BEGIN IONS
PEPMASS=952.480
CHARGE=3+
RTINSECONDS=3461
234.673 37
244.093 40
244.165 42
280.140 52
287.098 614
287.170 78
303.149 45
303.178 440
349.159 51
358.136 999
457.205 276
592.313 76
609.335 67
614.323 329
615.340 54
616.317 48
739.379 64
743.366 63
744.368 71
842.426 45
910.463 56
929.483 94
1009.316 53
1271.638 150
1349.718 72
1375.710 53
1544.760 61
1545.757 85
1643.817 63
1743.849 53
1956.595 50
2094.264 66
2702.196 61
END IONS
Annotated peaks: 244.093: internal DQ, 287.098: b2, 303.178: y2, 358.136: b3, 457.205: b4, 609.335: internal PQNGLV, 614.323: y5, 743.366: y6, 842.426: y7, 929.483: y8, 1271.638: y11, 1544.760: y14, 1545.757: y14 isotope, 1643.817: y15
Suggested sequence: [+43.0058]-DQAVFPQNGLVVSSVDVQSVEPVDQR, fairly confident, 90%
Modified residues: carbamylation on the N-terminus; Elemental formula: C122H195N35O44; Matched intensity: 75%; Taxon: Homo sapiens; Precursor neutral mass: 2854.418 Da; Order not shown by the fragments: D1-Q2, F5-V11, S13-V15, D16-Q18, P22-D24, Q25-R26

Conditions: Derived from Homo sapiens. Recorded for this sample: material: lung tissue; clinical group: lung squamous cell carcinoma tumor; method: label-free LC-MS/MS, Q Exactive, basic reversed-phase fractionation; fraction: bRPLC fraction 05. Cleavage enzyme: trypsin. Method used for fragmentation: HCD.